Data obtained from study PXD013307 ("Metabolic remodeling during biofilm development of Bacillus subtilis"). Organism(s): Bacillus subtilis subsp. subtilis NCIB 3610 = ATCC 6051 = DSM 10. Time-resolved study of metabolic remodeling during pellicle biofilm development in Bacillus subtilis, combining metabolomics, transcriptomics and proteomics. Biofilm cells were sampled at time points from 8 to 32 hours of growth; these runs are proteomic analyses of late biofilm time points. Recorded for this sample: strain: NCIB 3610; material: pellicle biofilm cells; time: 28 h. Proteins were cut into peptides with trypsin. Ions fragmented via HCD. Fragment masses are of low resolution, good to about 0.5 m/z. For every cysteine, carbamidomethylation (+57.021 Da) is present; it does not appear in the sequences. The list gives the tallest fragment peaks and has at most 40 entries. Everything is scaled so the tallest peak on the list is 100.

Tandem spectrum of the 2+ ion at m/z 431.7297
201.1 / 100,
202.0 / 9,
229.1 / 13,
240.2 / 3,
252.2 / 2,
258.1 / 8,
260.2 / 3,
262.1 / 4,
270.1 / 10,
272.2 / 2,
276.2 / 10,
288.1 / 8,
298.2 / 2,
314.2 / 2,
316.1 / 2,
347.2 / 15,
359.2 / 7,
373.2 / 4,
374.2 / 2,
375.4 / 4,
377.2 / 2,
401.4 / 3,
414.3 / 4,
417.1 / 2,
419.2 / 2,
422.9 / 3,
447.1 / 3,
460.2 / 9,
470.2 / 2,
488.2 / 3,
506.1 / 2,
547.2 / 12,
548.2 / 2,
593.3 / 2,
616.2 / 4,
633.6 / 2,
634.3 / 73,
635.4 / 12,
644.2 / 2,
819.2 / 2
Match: DLSSLAEK (very strong)
Modifications: none; Error: +0.6 ppm; Share of listed intensity explained: 76%; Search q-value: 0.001; Protein match: Purine nucleoside phosphorylase 1 (punA, P46354); Order not fixed by the main ion series: D1-L2, E7-K8
Matched peaks: 201.1 is a2; 229.1 is b2; 258.1 is y2-H2O; 276.2 is y2; 288.1 is a3; 298.2 is b3-H2O; 316.1 is b3; 347.2 is y3; 422.9 is prec-H2O++; 460.2 is y4; 547.2 is y5; 548.2 is y5 M+1; 634.3 is y6; 635.4 is y6 M+1